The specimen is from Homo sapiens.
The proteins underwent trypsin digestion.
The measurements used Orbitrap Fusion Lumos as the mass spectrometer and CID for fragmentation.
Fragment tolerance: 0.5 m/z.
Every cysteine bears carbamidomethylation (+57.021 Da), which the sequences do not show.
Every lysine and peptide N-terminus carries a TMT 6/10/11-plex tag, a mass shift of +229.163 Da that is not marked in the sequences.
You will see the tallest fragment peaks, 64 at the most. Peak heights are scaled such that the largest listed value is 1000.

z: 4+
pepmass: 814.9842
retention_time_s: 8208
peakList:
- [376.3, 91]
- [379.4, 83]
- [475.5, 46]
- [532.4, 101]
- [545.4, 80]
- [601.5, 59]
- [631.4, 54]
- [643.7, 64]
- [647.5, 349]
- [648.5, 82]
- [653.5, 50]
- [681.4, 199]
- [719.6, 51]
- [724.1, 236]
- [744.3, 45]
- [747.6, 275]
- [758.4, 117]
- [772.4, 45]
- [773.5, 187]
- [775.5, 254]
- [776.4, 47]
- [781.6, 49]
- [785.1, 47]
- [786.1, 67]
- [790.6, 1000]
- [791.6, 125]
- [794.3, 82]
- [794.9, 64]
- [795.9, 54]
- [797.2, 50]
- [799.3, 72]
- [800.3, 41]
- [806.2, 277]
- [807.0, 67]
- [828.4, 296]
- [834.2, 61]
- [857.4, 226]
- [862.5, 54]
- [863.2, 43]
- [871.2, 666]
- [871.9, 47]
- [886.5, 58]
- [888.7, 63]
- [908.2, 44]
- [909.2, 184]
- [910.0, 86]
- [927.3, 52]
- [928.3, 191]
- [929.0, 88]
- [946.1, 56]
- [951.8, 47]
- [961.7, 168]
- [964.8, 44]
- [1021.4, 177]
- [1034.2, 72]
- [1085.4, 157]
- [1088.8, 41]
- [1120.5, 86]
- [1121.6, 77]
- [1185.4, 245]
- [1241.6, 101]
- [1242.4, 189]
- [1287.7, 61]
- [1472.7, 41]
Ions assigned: y1 +K (376.3) | y2 +V (475.5) | y3 +G (532.4) | y4 +N[Deamidated] (647.5) | y5 +Q (775.5) | y6 +I (888.7) | y8 +AE (1088.8) | b9^2 (908.2) | b10^2 +L (964.8) | b11^2 +I (1021.4) | b11^3 (681.4) | b12^2 +Q (1085.4) | b13^2 +A (1120.5) | b13^3 (747.6) | b14^2 +E (1185.4) | b14^3 (790.6) | b15^2 +I (1241.6) | b15^3 (828.4) | b16^3 +Q (871.2) | b18^3 +N[Deamidated]G (928.3) | y5-17 (758.4) | b12^3 or y15^3 (724.1) | y4 iso1 (648.5) | y5 iso1 (776.4)
Peptide call: KEIEELKQELIQAEIQN[Deamidated]GVK - very strong, 98%
Modified residues: deamidation on N17 | Molecular formula: C134[13C]16H254N30[15N]4O44 | Monoisotopic mass: 3255.9101 Da | Matched intensity: 60% | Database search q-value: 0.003 | Source protein: Aminoacyl tRNA synthase complex-interacting multifunctional protein 1 (AIMP1, Q12904) | Position in protein: 57-76 | Species: Homo sapiens